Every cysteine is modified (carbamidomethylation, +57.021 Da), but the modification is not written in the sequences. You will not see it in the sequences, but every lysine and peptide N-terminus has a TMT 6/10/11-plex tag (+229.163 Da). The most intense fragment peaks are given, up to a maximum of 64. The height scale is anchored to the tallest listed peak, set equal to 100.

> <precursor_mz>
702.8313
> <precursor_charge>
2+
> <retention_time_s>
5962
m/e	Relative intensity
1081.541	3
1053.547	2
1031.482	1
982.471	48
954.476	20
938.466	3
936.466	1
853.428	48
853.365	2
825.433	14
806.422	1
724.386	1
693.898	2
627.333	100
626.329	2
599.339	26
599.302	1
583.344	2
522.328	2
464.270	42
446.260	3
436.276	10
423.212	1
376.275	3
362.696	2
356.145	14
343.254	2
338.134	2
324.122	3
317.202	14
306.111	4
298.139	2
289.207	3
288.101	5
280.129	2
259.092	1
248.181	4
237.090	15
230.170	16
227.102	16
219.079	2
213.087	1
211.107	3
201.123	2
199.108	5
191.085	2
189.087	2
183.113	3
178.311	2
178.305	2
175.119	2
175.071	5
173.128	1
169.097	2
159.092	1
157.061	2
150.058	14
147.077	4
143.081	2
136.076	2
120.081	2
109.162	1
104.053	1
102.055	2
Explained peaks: 150.058 is y1 +M, 237.090 is y2 +S, 324.122 is y3 +S, 317.202 is b1 +S, 464.270 is b2 +F, 627.333 is b3 +Y, 724.386 is b4 +P, 853.428 is b5 +E, 982.471 is b6 +E, 1081.541 is b7 +V, 219.079 is y2-H2O, 306.111 is y3-H2O, 446.260 is b2-H2O, 289.207 is a1, 436.276 is a2, 599.339 is a3, 825.433 is a5, 954.476 is a6, 1053.547 is a7, 147.077 is internal SS-CO, 157.061 is internal SS-H2O, 175.071 is internal SS, 199.108 is internal PE-CO, 227.102 is internal PE, 259.092 is internal EE, 338.134 is internal PEE-H2O, 356.145 is internal PEE, 102.055 is immonium E, 104.053 is immonium M, 120.081 is immonium F, 136.076 is immonium Y, 230.170 is whole tag
Proposed sequence: SFYPEEVSSM
ID confidence: very high
Molecular formula: C60[13C]4H94N11[15N]O21S; Theoretical neutral mass: 1403.6482 Da; Precursor error: -0.1 ppm; Bonds covered: 9 of 9; Source protein: Heat shock cognate 71 kDa protein (Hspa8, P63017); Residues: 113-122; Peptide ends: one end was not made by the enzyme; Residues the ladder does not order: none

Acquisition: Origin (species): Mus musculus. Conditions of this sample: material: jejunal tissue. The digest was prepared with trypsin. The peptide ions were fragmented by HCD; the mass spectrometer was Orbitrap Fusion Lumos.